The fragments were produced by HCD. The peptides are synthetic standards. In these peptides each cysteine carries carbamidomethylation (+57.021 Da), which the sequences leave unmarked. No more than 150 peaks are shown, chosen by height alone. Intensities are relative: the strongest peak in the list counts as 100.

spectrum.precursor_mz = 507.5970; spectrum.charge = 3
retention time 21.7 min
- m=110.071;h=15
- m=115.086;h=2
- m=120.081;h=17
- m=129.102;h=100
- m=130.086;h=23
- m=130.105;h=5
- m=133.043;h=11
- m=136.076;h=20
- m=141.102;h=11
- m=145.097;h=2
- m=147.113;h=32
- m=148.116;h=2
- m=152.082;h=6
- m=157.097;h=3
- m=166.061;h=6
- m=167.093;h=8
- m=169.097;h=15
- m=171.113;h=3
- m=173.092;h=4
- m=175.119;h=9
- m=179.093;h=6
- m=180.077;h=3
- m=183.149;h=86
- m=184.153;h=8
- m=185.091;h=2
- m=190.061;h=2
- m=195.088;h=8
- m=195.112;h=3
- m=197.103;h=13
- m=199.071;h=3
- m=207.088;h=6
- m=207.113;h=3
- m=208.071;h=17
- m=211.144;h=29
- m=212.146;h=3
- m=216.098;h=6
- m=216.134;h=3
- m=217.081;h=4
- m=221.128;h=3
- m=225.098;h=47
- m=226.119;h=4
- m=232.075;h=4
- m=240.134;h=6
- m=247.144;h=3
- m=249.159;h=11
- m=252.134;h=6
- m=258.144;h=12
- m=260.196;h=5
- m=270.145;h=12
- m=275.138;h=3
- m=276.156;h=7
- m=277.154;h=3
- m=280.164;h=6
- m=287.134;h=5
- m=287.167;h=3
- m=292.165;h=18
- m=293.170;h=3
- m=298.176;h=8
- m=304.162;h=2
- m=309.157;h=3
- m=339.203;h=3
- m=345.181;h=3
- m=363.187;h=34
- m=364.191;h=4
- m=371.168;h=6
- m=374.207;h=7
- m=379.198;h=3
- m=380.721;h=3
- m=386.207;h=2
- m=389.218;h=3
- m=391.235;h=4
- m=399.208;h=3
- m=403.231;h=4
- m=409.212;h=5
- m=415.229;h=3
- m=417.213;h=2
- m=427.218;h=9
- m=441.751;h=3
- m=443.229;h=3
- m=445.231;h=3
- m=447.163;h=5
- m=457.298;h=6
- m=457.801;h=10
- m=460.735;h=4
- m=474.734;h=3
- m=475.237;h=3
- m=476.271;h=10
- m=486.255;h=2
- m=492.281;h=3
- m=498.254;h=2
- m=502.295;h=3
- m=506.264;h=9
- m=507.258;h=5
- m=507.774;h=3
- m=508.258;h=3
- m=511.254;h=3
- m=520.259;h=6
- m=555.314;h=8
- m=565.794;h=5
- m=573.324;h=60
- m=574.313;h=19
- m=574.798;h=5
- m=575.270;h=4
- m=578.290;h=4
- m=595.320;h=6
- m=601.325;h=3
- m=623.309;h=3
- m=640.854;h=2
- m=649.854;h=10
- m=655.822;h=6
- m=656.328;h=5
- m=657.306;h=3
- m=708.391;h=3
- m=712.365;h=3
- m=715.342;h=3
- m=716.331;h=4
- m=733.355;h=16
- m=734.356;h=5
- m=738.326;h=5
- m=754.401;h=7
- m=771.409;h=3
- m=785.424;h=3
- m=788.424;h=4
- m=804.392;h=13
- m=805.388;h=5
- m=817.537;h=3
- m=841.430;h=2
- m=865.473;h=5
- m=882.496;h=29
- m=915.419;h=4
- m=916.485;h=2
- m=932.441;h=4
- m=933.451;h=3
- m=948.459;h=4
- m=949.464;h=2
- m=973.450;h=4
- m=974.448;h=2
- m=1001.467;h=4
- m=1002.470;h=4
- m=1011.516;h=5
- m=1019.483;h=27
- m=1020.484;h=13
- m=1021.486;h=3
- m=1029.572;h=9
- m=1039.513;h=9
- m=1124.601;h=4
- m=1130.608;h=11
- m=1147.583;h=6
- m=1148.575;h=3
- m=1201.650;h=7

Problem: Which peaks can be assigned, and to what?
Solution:
m/z 129.102: y1-H2O
m/z 183.149: a2
m/z 573.324: y5
m/z 363.187: y3
m/z 147.113: y1
m/z 211.144: b2
m/z 1019.483: y9
m/z 130.086: y1-NH3
m/z 136.076: immonium Y
m/z 292.165: int. YK
m/z 733.355: y6
m/z 804.392: y7
m/z 1020.484: y9+i
m/z 258.144: y2-H2O
m/z 133.043: immonium C(cam)
m/z 249.159: int. IY-CO
m/z 476.271: y4
m/z 427.218: int. PLSE
m/z 298.176: int. PLS
m/z 184.153: a2+i
m/z 555.314: y5-H2O
m/z 276.156: y2
m/z 374.207: b3
m/z 280.164: int. PLS-H2O
m/z 216.098: int. SQ
m/z 655.822: y11^2
m/z 1147.583: y10
m/z 287.134: int. SQA
m/z 656.328: y11^2+i
m/z 130.105: y1-H2O+i
m/z 734.356: y6+i
m/z 507.258: int. YKSQ
m/z 447.163: int. SQAC
m/z 364.191: y3+i
m/z 1001.467: y9-H2O
m/z 217.081: int. SE
m/z 173.092: y3-H2O^2
m/z 232.075: int. AC
m/z 915.419: y8-NH3
m/z 1002.470: y9-H2O+i
m/z 948.459: b8
m/z 788.424: b7
m/z 716.331: y6-NH3
m/z 199.071: int. SE-H2O
m/z 1021.486: y9+2i
m/z 379.198: int. YKS
m/z 475.237: b8^2+i
m/z 715.342: y6-H2O
m/z 345.181: y3-H2O
m/z 474.734: b8^2
m/z 216.134: int. KS
m/z 287.167: y5^2
m/z 212.146: b2+i
m/z 277.154: int. IY
m/z 712.365: y12^2
m/z 508.258: int. YKSQ+i
m/z 492.281: int. IYKS
m/z 415.229: int. KSQA
m/z 293.170: int. YK+i
m/z 771.409: b7-NH3
m/z 949.464: b8+i
m/z 148.116: y1+i
m/z 386.207: b7-NH3^2

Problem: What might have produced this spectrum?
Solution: PIYKSQACPLSEK
Reliability: confident

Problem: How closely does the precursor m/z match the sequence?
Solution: The error is -0.8 ppm, given a calculated m/z of 507.5974.

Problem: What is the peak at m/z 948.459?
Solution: The annotation at m/z 948.459 is b8, which stands for the first 8 residues (PIYKSQAC), charge 1+.